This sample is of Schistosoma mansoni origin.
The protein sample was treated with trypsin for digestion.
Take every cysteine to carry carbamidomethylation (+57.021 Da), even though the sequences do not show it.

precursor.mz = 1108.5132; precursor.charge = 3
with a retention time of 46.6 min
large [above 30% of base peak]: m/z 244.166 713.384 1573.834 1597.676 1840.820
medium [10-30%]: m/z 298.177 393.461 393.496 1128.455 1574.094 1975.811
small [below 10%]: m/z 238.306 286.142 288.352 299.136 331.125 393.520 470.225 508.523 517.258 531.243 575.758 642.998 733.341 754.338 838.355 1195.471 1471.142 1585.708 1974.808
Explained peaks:
244.166 y2
713.384 y7
1840.820 y17
298.177 b3-H2O
470.225 PVASD internal
1585.708 y14
517.258 y5
733.341 b7
331.125 SNE internal
Candidates, best first:
#1 TTLSSNESALTGGTYPASFNNECAHPVASDPK (60%)